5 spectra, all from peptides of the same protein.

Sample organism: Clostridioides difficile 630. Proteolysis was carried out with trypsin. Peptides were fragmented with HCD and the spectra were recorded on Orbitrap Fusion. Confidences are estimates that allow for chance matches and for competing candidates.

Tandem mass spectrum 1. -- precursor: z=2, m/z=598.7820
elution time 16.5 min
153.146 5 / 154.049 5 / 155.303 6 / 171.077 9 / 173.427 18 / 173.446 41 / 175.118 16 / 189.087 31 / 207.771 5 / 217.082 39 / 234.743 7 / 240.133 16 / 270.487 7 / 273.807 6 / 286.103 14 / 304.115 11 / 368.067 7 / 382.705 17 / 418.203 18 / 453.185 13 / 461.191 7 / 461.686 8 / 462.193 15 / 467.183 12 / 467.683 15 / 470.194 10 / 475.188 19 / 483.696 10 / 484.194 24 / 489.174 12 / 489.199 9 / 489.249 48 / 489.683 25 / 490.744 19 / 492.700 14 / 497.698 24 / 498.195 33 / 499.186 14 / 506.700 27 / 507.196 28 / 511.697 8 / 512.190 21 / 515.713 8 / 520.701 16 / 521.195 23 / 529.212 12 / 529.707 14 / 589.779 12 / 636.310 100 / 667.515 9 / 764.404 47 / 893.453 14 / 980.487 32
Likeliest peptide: SESEKFAGGER
Probability: 99%
Identified fragments: 175.118 y1 +R, 418.203 y4 +GGE, 489.249 y5 +A, 636.310 y6 +F, 764.404 y7 +K, 382.705 y7++, 893.453 y8 +E, 980.487 y9 +S, 490.744 y9++, 217.082 b2 +SE, 304.115 b3 +S, 286.103 b3-H2O, 189.087 a2, 589.779 precursor-H2O++

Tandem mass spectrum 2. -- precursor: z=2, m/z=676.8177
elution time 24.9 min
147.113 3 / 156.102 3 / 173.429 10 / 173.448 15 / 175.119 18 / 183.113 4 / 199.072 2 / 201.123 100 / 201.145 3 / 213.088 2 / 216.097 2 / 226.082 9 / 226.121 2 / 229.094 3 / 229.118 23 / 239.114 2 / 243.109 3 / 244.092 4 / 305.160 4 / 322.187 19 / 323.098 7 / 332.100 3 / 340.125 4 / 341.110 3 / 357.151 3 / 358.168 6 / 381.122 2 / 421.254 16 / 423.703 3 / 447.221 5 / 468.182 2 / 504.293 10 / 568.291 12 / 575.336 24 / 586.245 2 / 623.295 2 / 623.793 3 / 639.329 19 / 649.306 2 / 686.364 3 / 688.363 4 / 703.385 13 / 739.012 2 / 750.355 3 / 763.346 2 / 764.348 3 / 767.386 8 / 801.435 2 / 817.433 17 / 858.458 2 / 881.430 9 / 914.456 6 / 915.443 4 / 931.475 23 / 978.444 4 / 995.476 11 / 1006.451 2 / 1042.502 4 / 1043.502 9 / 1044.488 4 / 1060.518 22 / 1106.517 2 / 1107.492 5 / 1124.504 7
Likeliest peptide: DIENNQAM[Oxidation]VFR
Probability: 99%
Identified fragments: 175.119 y1 +R, 322.187 y2 +F, 421.254 y3 +V, 568.291 y4 +M[Oxidation], 639.329 y5 +A, 767.386 y6 +Q, 881.430 y7 +N, 995.476 y8 +N, 1124.504 y9 +E, 229.118 b2 +DI, 586.245 b5 +ENN, 305.160 y2-NH3, 504.293 y4-CH4SO, 703.385 y6-CH4SO, 750.355 y6-NH3, 817.433 y7-CH4SO, 931.475 y8-CH4SO, 978.444 y8-NH3, 1060.518 y9-CH4SO, 1107.492 y9-NH3, 201.123 a2, 216.097 internal EN-CO, 226.082 internal EN-H2O, 229.094 internal NN, 243.109 internal NQ, 244.092 internal EN, 357.151 internal NNQ

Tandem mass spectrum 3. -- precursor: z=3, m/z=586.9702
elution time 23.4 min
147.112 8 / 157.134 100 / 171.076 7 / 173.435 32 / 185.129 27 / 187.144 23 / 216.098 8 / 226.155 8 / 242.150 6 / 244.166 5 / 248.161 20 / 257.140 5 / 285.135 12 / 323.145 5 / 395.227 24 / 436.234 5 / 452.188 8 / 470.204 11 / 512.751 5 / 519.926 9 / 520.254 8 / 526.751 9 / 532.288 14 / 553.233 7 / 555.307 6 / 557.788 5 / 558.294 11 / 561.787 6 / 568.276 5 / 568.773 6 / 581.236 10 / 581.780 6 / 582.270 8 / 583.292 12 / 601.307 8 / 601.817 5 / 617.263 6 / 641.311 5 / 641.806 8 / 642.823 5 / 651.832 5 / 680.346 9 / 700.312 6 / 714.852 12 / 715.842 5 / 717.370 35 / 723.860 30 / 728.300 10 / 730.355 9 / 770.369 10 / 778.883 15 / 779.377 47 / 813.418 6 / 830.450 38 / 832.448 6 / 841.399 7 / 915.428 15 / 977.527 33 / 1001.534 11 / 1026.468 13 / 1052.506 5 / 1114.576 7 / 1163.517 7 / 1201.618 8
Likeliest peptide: ALQSGTSHFLGQHFTK
Probability: 99%
Identified fragments: 147.112 y1 +K, 248.161 y2 +T, 395.227 y3 +F, 532.288 y4 +H, 717.370 y6 +GQ, 830.450 y7 +L, 977.527 y8 +F, 1114.576 y9 +H, 557.788 y9++, 1201.618 y10 +S, 601.307 y10++, 651.832 y11++ +T, 680.346 y12++ +G, 723.860 y13++ +S, 185.129 b2 +AL, 558.294 b6, 813.418 y7-NH3, 642.823 y11-H2O++, 714.852 y13-H2O++, 778.883 y14-H2O++, 779.377 y14-NH3++, 157.134 a2, 216.098 internal QS, 242.150 internal LQ, 257.140 internal HF-CO, 285.135 internal HF, 323.145 internal GQH

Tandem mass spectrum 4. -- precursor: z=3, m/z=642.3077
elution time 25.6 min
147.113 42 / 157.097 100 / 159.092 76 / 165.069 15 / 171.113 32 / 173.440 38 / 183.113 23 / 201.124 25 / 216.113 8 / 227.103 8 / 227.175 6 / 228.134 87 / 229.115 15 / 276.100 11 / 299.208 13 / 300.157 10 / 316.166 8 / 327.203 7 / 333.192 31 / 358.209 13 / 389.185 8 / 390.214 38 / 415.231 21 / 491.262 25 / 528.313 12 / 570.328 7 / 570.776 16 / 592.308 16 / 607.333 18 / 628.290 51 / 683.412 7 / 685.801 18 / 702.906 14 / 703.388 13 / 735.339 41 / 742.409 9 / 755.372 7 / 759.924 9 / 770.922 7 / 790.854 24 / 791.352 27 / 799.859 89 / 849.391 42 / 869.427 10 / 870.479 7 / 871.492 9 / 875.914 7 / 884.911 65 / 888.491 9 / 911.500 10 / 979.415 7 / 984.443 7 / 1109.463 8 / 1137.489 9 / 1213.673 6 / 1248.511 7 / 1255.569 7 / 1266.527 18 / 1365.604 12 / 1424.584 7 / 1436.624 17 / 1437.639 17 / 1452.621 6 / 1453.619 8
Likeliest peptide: GVAVEVDDRDNYTTGWK
Probability: 99%
Identified fragments: 147.113 y1 +K, 333.192 y2 +W, 390.214 y3 +G, 491.262 y4 +T, 592.308 y5 +T, 755.372 y6 +Y, 984.443 y8 +DN, 570.776 y9++ +R, 1255.569 y10 +D, 628.290 y10++, 685.801 y11++ +D, 735.339 y12++ +V, 799.859 y13++ +E, 849.391 y14++ +V, 884.911 y15++ +A, 157.097 b2 +GV, 228.134 b3 +A, 327.203 b4 +V, 316.166 y2-NH3, 790.854 y13-H2O++, 791.352 y13-NH3++, 875.914 y15-H2O++, 299.208 a4, 171.113 internal VA, 300.157 internal AVE, 159.092 immonium W

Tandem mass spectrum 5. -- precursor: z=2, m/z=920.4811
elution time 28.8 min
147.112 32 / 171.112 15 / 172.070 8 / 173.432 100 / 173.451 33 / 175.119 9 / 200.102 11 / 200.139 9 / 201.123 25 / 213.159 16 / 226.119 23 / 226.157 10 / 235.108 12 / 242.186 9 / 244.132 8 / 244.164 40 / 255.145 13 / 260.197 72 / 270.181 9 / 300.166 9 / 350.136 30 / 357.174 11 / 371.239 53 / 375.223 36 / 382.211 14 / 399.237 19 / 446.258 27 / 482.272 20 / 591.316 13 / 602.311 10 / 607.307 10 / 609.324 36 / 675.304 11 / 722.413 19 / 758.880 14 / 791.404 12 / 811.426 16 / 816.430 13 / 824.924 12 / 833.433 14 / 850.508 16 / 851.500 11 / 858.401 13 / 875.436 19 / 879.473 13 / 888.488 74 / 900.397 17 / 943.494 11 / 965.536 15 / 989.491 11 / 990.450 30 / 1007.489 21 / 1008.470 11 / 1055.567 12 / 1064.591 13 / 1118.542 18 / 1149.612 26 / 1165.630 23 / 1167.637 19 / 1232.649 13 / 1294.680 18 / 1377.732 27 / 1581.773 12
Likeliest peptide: KGNVM[Oxidation]ETVDKIYADLK
Probability: 99%
Identified fragments: 147.112 y1 +K, 260.197 y2 +L, 375.223 y3 +D, 446.258 y4 +A, 609.324 y5 +Y, 722.413 y6 +I, 850.508 y7 +K, 965.536 y8 +D, 1064.591 y9 +V, 1165.630 y10 +T, 1294.680 y11 +E, 300.166 b3 +KGN, 399.237 b4 +V, 675.304 b6 +M[Oxidation]E, 875.436 b8 +TV, 990.450 b9 +D, 1118.542 b10 +K, 242.186 y2-H2O, 591.316 y5-H2O, 382.211 b4-NH3, 482.272 b5-CH4SO, 811.426 b8-CH4SO, 858.401 b8-NH3, 1167.637 b11-CH4SO, 607.307 b11-H2O++, 371.239 a4, 350.136 internal YAD

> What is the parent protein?
Proline--tRNA ligase 2 (proS2, Q18CD7).

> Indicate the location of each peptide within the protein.
SESEKFAGGER (205-215), ALQSGTSHFLGQHFTK (228-243), KGNVMETVDKIYADLK (304-319), GVAVEVDDRDNYTTGWK (322-338), DIENNQAMVFR (357-367).

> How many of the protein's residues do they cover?
71 of the 481 residues, or 15%.